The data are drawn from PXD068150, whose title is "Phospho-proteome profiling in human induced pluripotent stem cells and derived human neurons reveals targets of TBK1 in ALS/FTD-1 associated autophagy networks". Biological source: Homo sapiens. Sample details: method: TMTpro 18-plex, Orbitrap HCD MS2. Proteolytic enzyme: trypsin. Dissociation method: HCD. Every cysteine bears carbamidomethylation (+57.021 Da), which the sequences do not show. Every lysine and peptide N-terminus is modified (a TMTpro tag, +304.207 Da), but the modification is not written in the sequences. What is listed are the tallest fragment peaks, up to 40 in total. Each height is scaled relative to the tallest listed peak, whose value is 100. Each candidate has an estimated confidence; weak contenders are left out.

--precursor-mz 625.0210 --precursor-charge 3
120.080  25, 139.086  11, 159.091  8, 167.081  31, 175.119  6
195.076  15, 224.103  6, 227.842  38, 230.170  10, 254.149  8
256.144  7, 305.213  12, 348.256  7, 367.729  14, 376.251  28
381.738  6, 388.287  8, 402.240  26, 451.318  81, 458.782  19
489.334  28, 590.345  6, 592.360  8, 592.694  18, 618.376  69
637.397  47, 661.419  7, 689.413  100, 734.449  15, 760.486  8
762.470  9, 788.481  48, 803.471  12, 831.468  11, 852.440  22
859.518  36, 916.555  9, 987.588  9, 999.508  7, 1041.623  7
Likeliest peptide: AIEAVAIS[Phospho]PWK, probability 0.99
Modifications: phosphorylation on S8 | Molecular formula: C72[13C]14H140N15[15N]4O24P | Calculated mass: 1872.0407 Da | Source protein: Aminopeptidase B (RNPEP, Q9H4A4) | Protein positions: 521-531 | Residues the ladder does not order: I7-S8
Labelled peaks: {"imm W": 159.091, "whole tag": 305.213, "a1": 348.256, "y3²⁺": 367.729, "b1": 376.251, "y4-H3PO4²⁺": 402.240, "y1": 451.318, "y5-H3PO4²⁺": 458.782, "b2": 489.334, "prec-H3PO4³⁺": 592.360, "b3": 618.376, "y2": 637.397, "a4": 661.419, "b4": 689.413, "y3": 734.449, "a5": 760.486, "b5": 788.481, "y4-H3PO4": 803.471, "b6": 859.518, "y5-H3PO4": 916.555, "y6-H3PO4": 987.588, "b8-H3PO4": 1041.623}